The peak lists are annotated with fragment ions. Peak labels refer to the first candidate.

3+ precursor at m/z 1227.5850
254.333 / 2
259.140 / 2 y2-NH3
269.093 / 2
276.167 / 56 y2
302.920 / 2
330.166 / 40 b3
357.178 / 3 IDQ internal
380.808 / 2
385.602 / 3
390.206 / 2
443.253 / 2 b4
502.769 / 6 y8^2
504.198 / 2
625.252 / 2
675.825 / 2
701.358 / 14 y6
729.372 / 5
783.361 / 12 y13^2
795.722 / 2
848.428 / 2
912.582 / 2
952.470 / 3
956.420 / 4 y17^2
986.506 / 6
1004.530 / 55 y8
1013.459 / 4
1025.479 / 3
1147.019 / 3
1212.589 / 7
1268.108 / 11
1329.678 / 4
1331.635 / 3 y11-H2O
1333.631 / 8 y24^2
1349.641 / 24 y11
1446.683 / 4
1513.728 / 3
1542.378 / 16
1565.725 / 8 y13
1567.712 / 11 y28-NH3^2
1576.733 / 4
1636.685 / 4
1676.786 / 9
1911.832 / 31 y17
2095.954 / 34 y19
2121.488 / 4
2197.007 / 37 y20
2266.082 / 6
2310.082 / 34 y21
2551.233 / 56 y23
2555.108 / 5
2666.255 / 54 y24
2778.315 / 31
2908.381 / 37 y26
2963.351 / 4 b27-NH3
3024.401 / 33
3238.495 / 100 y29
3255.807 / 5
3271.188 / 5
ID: TEVLSQDEIDQLLTAISSGDTDTEDFRPVNDTR
Estimated probability: 90%
Could also be: -
Modifications: none
Share of listed intensity explained: 76%
Backbone bonds with an ion: 14 of 32
Residues whose order the peaks leave open: T1-V3, S5-D7, E8-I9, Q11-L12, A15-I16, S17-D20, T21-D22, T23-D25, F26-R27, P28-D31, T32-R33

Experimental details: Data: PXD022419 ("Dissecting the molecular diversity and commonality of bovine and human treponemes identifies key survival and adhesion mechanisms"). Conditions of this sample: organism: Treponema phagedenis; material: cell pellet. Enzyme used for proteolysis: trypsin. Tandem mass spectra were obtained on Q Exactive.